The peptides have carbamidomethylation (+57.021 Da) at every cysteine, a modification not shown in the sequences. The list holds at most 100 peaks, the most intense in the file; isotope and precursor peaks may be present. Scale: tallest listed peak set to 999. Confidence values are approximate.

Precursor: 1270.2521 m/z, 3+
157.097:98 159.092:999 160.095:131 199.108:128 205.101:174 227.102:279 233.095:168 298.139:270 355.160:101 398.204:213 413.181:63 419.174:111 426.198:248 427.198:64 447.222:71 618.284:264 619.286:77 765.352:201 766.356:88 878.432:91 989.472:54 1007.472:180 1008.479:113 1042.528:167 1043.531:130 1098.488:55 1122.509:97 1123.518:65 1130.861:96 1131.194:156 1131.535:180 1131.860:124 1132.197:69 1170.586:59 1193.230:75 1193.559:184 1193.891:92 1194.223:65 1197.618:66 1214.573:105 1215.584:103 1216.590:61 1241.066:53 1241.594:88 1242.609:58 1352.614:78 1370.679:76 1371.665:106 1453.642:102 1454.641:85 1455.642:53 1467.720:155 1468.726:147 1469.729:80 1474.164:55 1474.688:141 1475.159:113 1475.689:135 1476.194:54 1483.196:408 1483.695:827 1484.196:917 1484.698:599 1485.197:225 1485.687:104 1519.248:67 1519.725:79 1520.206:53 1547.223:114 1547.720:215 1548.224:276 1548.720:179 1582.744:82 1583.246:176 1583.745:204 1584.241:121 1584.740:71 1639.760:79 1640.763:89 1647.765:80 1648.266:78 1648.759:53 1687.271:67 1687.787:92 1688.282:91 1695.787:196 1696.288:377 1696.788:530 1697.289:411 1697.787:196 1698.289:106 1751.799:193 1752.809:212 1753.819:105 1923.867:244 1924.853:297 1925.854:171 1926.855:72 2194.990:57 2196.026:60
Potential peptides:
#1 TMWPEAGAPGAFIAVDRN[Deamidated]GDGQITTEDELFGNQGDK (good)
Chemical formula: C164H246N44O59S
Monoisotopic mass: 3807.7322 Da
Bonds covered: 16 of 35
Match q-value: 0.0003
Stretches of unproven order: T1-M2, P4-E5, G7-A8, P9-D16, R17-N18, G19-D20, G21-I23, T25-E26, G31-N32, Q33-K36
Fragment ions: Imm-W (159.092); Imm-W isotope (160.095); internal PE-CO (199.108); a2+ (205.101); internal PE (227.102); b2+ (233.095); internal PEA (298.139); internal PEAG (355.160); internal WPE (413.181); b3+ (419.174); internal PEAGA (426.198); internal PEAGA isotope (427.198); y4+ (447.222); y6+ (618.284); y6+ isotope (619.286); y7+ (765.352); y7+ isotope (766.356); y8+ (878.432); y9-H2O+ (989.472); y9+ (1007.472); y9+ isotope (1008.479); y10+ (1122.509); y10+ isotope (1123.518); y33+++ (1130.861); y33+++ isotope (1131.194); y33+++ 2nd isotope (1131.535); y33+++ 3rd isotope (1131.860); y12+ (1352.614); y13+ (1453.642); y13+ isotope (1454.641); y13+ 2nd isotope (1455.642); y28-NH3++ (1474.688); y28++ (1483.196); y28++ isotope (1483.695); y28++ 2nd isotope (1484.196); y28++ 3rd isotope (1484.698); y30++ (1547.223); y30++ isotope (1547.720); y30++ 2nd isotope (1548.224); y30++ 3rd isotope (1548.720); y31++ (1582.744); y31++ isotope (1583.246); y31++ 2nd isotope (1583.745); y31++ 3rd isotope (1584.241); y33-NH3++ (1687.271); y33-NH3++ isotope (1687.787); y33-NH3++ 2nd isotope (1688.282); y33++ (1695.787); y33++ isotope (1696.288); y33++ 2nd isotope (1696.788); y33++ 3rd isotope (1697.289); y16+ (1751.799); y16+ isotope (1752.809); y16+ 2nd isotope (1753.819); y18+ (1923.867); y20+ (2194.990)

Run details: Recorded for this sample: organism: Bdellovibrio bacteriovorus; material: cells; extract: whole cell extract; method: Q Exactive, HCD, 120 min gradient. The proteins were cleaved with trypsin. Fragmentation = HCD.